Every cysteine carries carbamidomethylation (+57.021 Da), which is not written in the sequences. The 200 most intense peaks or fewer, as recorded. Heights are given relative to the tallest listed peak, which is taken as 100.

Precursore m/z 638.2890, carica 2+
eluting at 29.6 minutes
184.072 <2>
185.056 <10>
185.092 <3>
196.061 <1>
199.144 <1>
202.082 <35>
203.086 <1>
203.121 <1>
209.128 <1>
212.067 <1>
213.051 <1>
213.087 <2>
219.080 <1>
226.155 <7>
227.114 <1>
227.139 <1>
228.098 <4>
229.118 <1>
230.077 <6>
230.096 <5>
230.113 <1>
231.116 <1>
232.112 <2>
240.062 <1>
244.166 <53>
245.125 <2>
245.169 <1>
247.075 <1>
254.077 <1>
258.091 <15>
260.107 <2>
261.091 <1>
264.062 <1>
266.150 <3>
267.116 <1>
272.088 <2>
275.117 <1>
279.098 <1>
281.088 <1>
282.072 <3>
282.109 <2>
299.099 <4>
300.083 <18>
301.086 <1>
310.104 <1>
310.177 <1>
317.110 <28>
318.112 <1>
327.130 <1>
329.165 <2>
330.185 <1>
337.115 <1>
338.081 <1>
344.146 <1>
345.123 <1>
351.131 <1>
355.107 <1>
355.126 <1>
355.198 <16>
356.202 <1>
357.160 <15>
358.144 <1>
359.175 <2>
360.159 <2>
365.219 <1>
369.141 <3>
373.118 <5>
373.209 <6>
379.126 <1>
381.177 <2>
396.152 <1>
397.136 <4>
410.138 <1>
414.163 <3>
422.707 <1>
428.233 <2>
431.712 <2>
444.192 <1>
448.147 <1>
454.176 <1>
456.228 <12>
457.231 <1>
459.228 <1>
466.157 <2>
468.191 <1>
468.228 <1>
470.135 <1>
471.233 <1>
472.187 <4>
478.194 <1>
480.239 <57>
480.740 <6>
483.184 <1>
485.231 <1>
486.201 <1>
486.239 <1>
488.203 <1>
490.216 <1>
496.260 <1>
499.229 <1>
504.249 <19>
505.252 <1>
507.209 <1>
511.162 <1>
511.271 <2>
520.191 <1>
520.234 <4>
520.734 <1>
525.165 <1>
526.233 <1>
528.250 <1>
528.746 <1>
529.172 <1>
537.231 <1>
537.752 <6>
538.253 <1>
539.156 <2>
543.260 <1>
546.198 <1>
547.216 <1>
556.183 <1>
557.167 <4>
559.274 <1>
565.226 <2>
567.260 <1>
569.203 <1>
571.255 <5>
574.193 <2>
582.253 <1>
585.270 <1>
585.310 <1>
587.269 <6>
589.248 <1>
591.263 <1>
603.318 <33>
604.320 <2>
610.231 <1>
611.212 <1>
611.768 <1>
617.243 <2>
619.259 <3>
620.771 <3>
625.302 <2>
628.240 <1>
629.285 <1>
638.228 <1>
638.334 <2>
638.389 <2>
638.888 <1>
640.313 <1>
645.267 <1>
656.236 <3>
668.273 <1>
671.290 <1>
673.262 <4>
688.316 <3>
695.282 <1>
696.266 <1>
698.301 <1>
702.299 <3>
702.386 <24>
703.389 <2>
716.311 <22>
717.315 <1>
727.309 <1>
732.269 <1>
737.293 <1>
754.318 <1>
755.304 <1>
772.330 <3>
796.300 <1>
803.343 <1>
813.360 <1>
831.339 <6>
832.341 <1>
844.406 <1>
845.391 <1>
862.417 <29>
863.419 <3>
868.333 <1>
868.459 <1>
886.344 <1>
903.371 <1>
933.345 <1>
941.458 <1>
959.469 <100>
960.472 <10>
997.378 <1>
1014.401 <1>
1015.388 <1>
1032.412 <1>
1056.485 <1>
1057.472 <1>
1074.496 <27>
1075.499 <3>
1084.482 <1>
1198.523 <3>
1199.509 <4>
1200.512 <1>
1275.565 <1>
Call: SNDPCVVMEPK (99%)
Modifications: only the fixed ones
Calculated mass: 1274.5635 Da
Precursor mass error: -0.0 ppm
Explained intensity: 84%
Backbone bonds with an ion: 8 of 10
From protein: 2-oxoisovalerate dehydrogenase subunit beta, mitochondrial (CTHT_0041430, P9WF02)
Position in protein: 247-257
Taxon: Chaetomium thermophilum
Neutral mass: 1274.563 Da
Ions assigned:
ion	m/z
y2	244.166
y3	373.209
y4	504.249
y5	603.318
y6	702.386
y7	862.417
y7++	431.712
y8	959.469
y8++	480.239
y9	1074.496
y9++	537.752
b2	202.082
b3	317.110
b4	414.163
b5	574.193
b6	673.262
b7	772.330
b8	903.371
b9	1032.412
y2-H2O	226.155
y2-NH3	227.139
y3-H2O	355.198
y4-H2O	486.239
y5-H2O	585.310
y7-H2O	844.406
y7-NH3	845.391
y7-H2O++	422.707
y8-H2O	941.458
y8-H2O++	471.233
y9-H2O	1056.485
y9-NH3	1057.472
y9-H2O++	528.746
b2-H2O	184.072
b2-NH3	185.056
b3-H2O	299.099
b3-NH3	300.083
b4-H2O	396.152
b4-NH3	397.136
b5-H2O	556.183
b5-NH3	557.167
b6-NH3	656.236
b7-H2O	754.318
b7-NH3	755.304
b8-NH3	886.344
b9-H2O	1014.401
b9-NH3	1015.388
a5	546.198
a6	645.267
parent-H2O++	629.285
parent	1275.565
internal-DP-CO	185.092
internal-VV	199.144
internal-VM-CO	203.121
internal-DP	213.087
internal-ND	230.077
internal-PC-CO	230.096
internal-VM	231.116
internal-CV-CO	232.112
internal-PC	258.091
internal-CV	260.107
internal-ME	261.091
internal-NDP	327.130
internal-VVM	330.185
internal-PCV	357.160
internal-MEP	358.144
internal-CVV	359.175
internal-VME	360.159
internal-DPC	373.118
internal-PCVV	456.228
internal-VVME	459.228
internal-DPCV	472.187
internal-CVVM	490.216
internal-PCVVM	587.269
internal-PCVVME	716.311
b2 13C	203.086
y2 13C	245.169
b3-NH3 13C	301.086
b3 13C	318.112
y3-H2O 13C	356.202
internal-PCVV 13C	457.231
y8++ 13C	480.740
y4 13C	505.252
y9++ 13C	538.253
y5 13C	604.320
y6 13C	703.389
internal-PCVVME 13C	717.315
y7 13C	863.419
y8 13C	960.472
y9 13C	1075.499

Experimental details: The sample material stems from Thermochaetoides thermophila. Mitochondrial complex I was purified from the thermophilic fungus Chaetomium thermophilum for a cryo-EM structure study. A single proteomic run checks the protein composition of the purified complex. The enzyme used for digestion was trypsin. Spectra from Orbitrap Fusion Lumos, fragmentation method HCD.